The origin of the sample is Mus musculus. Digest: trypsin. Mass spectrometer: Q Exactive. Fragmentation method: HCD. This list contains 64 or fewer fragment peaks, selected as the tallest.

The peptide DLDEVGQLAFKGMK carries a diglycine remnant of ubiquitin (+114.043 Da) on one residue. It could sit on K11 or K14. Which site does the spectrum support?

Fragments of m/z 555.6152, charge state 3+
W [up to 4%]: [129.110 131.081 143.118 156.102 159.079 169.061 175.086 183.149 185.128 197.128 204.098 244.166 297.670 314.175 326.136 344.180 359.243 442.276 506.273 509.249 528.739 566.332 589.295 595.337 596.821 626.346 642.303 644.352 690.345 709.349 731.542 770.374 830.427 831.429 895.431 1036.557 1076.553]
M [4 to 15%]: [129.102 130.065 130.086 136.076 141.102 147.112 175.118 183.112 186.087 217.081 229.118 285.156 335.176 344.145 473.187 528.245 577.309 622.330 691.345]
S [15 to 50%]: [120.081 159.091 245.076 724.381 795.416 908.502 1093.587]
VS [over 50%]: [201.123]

The modification is assigned to K11: DLDEVGQLAFK[+114.0429]GMK. When tested against y1 at 147.112 and y3 at 335.176, the placement at K11 holds and the placement at K14 does not.

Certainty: 99%
Peak assignments:
147.112,y1
335.176,y3
577.309,y4
724.381,y5
795.416,y6
908.502,y7
1036.557,y8
1093.587,y9
229.118,b2
344.145,b3
473.187,b4
129.102,y1-H2O
130.086,y1-NH3
1076.553,y9-NH3
326.136,b3-H2O
201.123,a2
185.128,int(LA)
186.087,int(GQ)
217.081,int(DE-CO)
245.076,int(DE)
285.156,int(VGQ)
120.081,Imm-F